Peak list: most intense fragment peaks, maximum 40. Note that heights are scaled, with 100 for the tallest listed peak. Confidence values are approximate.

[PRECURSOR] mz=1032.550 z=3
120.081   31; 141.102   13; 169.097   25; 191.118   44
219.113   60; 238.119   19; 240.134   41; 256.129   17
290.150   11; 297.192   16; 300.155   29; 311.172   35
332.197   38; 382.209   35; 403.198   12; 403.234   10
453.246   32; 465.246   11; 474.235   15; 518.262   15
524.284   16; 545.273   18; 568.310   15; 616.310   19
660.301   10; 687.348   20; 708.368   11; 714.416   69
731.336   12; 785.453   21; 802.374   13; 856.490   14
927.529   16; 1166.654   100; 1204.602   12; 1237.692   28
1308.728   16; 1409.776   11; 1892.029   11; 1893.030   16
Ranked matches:
1. AFLADPSAFAAAAPAAAATTAAPAAAAAPAKAEAK | 0.90
PTMs: none | Elemental formula: C139H219N37O43 | Calculated mass: 3094.6087 Da | Backbone bonds with an ion: 13 of 34 | From protein: Large ribosomal subunit protein uL10 (Rplp0, P14869)
Annotated peaks: 1166.654 [y13]; 714.416 [y7]; 219.113 [b2]; 191.118 [a2]; 240.134 [internal-AAP]; 332.197 [b3]; 311.172 [internal-AAAP]; 382.209 [internal-PAAAA]; 453.246 [internal-PAAAAA]; 120.081 [immonium F]; 300.155 [internal-LAD]; 1237.692 [y14]; 169.097 [internal-AP]; 785.453 [y8]; 238.119 [internal-PSA-18]; 545.273 [internal-PSAFAA]; 256.129 [internal-PSA]; 1893.030 [y22 isotope]; 927.529 [y10]; 1308.728 [y15]; 297.192 [internal-PAK]; 474.235 [internal-PSAFA]; 518.262 [b5]; 568.310 [internal-PAKAEA]; 856.490 [y9]; 141.102 [internal-AP-28]; 403.198 [internal-PSAF]; 1204.602 [b13]; 290.150 [internal-AFA]; 1409.776 [y16]; 1892.029 [y22]; 403.234 [b4]

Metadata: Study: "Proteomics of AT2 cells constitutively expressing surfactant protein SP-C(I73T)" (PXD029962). Taxonomy: Mus musculus. Recorded for this sample: strain: C57BL/6J; material: isolated lung alveolar type 2 cells; genotype: wild type (WT/CreERT). Protein cleavage by trypsin. Acquisition: HCD on Q Exactive HF.